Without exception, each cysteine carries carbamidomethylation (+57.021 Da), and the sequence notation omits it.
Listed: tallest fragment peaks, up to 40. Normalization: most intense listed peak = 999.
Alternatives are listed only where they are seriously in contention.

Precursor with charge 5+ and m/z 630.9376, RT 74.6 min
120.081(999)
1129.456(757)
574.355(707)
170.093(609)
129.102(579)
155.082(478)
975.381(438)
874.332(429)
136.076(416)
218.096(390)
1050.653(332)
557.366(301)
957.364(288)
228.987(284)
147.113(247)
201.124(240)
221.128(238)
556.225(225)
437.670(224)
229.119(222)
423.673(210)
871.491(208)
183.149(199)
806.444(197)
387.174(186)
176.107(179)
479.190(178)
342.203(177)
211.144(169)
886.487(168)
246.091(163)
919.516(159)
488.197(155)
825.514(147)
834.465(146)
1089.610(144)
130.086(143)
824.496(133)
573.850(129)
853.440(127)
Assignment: NMFTGVQNGYRYYLKIIFTHFPITVK, toss-up
Fragment ions:
| m/z | ion |
|---|---|
| 120.081 | Imm-F |
| 129.102 | y1-18 |
| 130.086 | y1-17 |
| 136.076 | Imm-Y |
| 147.113 | y1 |
| 218.096 | a2 |
| 246.091 | b2 |
| 557.366 | y5 |
| 834.465 | y20^3 |
| 886.487 | y22^3 |
| 1089.610 | y9 |

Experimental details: Recorded for this sample: organism: Metallosphaera javensis; material: whole cells; treatment: none (host monoculture). Proteolytic enzyme: trypsin. Measured on Orbitrap Exploris 480 (HCD).